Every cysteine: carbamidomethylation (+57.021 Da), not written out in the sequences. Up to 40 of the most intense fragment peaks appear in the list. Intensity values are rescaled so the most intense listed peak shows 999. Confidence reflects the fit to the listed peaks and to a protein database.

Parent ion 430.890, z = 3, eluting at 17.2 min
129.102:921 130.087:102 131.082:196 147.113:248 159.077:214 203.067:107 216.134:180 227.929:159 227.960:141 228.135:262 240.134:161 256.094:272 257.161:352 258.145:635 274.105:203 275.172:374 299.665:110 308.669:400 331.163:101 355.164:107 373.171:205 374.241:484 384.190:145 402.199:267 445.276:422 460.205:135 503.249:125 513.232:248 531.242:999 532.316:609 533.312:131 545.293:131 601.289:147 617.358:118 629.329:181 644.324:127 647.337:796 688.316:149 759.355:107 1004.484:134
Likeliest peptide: ASKDEIDSAVQK
Conf.: near certain
Modified residues: none
Formula: C53H91N15O22
Theoretical neutral mass: 1289.6463 Da
Precursor neutral mass: 1289.648 Da
Order taken from the database: A1-S2
What each peak is:
y1-H2O+: 129.102
y1-NH3+: 130.087
a2+: 131.082
y1+: 147.113
b2+: 159.077
internal DS: 203.067
internal SK: 216.134
internal VQ: 228.135
internal DSA-H2O: 256.094
y2-H2O+: 257.161
y2-NH3+: 258.145
internal DSA: 274.105
y2+: 275.172
internal SKD: 331.163
internal KDE-H2O: 355.164
internal KDE: 373.171
y3+: 374.241
b4-H2O+: 384.190
b4+: 402.199
y4+: 445.276
internal SKDE: 460.205
a5+: 503.249
b5-H2O+: 513.232
b5+: 531.242
y5+: 532.316
y6-H2O+: 629.329
b6+: 644.324
y6+: 647.337
b7+: 759.355
y9+: 1004.484

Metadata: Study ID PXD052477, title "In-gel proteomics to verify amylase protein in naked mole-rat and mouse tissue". The study covers Mus musculus and Heterocephalus glaber. The study asks how naked mole-rat hearts handle glycogen under anoxia and whether amylase protein is present in naked mole-rat and mouse organs. Heart, liver and brain homogenates from both species were separated by SDS-PAGE, and bands in the expected amylase size ranges were excised and analysed by proteomics to verify amylase. Sample details: extract: in-gel tryptic digest. Peptides were produced with trypsin as the protease. Spectra from Orbitrap Exploris 480, fragmentation method HCD.